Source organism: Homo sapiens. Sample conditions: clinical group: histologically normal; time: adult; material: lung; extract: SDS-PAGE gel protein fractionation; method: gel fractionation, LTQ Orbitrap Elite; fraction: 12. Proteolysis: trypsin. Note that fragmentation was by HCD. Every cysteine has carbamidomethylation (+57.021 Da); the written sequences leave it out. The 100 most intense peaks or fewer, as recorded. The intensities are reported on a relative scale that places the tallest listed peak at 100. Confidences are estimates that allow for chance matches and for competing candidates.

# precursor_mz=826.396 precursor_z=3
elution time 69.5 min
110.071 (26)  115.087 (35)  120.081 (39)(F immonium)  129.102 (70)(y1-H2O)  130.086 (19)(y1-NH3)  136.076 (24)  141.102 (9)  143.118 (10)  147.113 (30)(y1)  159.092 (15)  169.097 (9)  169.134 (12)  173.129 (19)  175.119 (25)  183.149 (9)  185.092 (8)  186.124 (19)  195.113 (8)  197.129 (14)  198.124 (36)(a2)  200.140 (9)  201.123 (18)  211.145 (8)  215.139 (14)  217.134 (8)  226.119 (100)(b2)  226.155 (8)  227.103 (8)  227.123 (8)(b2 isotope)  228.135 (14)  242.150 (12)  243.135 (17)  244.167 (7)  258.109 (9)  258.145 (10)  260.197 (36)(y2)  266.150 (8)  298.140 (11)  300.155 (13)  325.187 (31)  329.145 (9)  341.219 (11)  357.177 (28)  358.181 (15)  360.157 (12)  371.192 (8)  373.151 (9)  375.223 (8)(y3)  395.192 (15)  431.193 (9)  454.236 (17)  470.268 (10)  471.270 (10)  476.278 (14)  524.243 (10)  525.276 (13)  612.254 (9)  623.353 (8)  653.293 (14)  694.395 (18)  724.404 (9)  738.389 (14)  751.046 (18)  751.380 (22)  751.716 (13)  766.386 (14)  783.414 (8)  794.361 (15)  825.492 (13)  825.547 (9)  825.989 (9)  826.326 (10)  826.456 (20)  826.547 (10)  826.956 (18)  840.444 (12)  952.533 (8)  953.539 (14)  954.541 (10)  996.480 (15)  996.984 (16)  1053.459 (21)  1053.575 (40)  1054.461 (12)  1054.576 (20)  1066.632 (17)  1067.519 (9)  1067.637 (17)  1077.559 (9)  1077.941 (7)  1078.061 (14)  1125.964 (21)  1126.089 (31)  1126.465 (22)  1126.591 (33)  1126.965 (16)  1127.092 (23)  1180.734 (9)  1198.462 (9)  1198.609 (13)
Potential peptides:
1) PQPPAEEELCSGKPFDAFTDLK as its M+1 isotope [0.60]
Precursor neutral mass: 2476.166 Da (M+1 peak)